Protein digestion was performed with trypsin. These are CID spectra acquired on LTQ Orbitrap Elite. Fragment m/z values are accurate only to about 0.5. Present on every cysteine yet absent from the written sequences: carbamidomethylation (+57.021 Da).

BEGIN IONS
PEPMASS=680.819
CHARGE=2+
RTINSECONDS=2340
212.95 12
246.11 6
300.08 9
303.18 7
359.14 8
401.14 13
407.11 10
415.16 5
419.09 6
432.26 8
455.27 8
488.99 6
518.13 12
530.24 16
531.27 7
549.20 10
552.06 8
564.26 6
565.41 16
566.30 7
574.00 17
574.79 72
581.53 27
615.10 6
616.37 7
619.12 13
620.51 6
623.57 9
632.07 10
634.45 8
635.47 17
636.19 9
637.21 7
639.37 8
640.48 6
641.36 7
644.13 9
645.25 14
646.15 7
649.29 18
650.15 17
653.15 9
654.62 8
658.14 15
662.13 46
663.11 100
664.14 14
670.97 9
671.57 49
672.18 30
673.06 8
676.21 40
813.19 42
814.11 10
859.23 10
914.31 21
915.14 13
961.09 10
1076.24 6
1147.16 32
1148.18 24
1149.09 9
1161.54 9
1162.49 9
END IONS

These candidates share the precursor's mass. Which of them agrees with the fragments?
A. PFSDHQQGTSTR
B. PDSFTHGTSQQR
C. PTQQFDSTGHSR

B, peptide PDSFTHGTSQQR.

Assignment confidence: near certain, 99%
Fragment ions: 212.95: b2+ | 300.08: b3+ | 303.18: y2+ | 407.11: y7++ | 419.09: a4+ | 518.13: y4+ | 574.79: y10++ | 619.12: y5+ | 632.07: y11++ | 671.57: precursor-H2O++ | 676.21: y6+ | 813.19: y7+ | 814.11: y7+ M+1 | 914.31: y8+ | 915.14: y8+ M+1